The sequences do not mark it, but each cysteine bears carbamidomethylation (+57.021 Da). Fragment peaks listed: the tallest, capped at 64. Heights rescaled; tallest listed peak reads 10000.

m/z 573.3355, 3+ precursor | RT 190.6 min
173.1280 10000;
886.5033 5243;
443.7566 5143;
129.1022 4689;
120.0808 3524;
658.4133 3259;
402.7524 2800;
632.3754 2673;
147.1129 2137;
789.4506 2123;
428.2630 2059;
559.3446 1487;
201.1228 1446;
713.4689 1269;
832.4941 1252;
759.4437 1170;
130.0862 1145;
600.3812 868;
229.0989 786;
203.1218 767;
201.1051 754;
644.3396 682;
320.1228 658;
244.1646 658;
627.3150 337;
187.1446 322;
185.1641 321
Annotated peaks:
imm F 120.0808
y1-18 129.1022
y1-17 130.0862
y1 147.1129
a2 173.1280
internal PM-28 201.1051
b2 201.1228
internal PM 229.0989
y8^2+ 443.7566
y5 559.3446
internal PMVVEA 627.3150
y6 658.4133
y13^2+ 759.4437
y7 789.4506
b7 832.4941
y8 886.5033
Peptide candidates:
1) SIKDKFLPMVVEALK, 0.90
Mods: none; Theoretical neutral mass: 1716.9848 Da; Intensity explained: 77%; Bond coverage: 6 of 14; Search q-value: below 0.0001; Neutral mass: 1716.985 Da; Order not shown by the fragments: S1-I2, K3-L7, V11-L14

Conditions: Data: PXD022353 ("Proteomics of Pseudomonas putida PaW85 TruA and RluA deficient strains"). Organism of origin: Pseudomonas putida KT2440. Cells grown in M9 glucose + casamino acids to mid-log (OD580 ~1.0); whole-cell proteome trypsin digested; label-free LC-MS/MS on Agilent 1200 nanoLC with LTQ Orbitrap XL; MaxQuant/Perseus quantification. enzyme=trypsin. The experiment used LTQ Orbitrap XL as its mass spectrometer.